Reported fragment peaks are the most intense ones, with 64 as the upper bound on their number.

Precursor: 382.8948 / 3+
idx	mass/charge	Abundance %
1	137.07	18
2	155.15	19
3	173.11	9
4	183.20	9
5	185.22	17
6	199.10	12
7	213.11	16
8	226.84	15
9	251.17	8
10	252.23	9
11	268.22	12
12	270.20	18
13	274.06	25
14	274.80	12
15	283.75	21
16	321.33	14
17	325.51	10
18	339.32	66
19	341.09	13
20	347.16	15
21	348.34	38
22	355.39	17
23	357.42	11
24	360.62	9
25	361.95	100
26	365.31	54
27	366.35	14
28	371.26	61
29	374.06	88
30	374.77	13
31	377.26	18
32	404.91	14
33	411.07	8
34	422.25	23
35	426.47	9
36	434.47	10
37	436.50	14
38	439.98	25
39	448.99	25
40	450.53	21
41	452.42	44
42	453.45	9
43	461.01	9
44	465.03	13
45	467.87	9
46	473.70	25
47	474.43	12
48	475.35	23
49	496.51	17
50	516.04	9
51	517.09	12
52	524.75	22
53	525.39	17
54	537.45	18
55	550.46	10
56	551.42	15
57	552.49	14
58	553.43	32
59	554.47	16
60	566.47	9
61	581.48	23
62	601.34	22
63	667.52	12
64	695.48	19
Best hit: NK(+8.01)VSEEIALK(+8.01)
Posterior probability: 99%
Elemental formula: C37[13C]12H87N9[15N]4O17
Calculated mass: 1145.6627 Da
Matched intensity: 25%
Backbone bonds with an ion: 7 of 9
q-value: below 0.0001
Measured neutral mass: 1145.663 Da
Stretches of unproven order: V3-E5
Matched peaks:
155.15  y1+
268.22  y2+
283.75  b5++
321.33  y3-H2O+
339.32  y3+
348.34  b6++
404.91  b7++
448.99  y8++
452.42  y4+
453.45  y4+ M+1
517.09  y9++
566.47  b5+
581.48  y5+
695.48  b6+

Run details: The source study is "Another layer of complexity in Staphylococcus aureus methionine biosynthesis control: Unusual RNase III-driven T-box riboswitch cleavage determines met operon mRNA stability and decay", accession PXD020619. Sample source (organism): Staphylococcus aureus subsp. aureus str. Newman. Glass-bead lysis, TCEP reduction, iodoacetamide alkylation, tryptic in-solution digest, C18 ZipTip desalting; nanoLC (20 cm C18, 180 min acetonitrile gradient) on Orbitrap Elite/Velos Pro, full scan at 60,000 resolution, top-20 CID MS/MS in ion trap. For digestion, trypsin was used. Fragmentation by CID. MS2 resolution: low (0.5 m/z tolerance).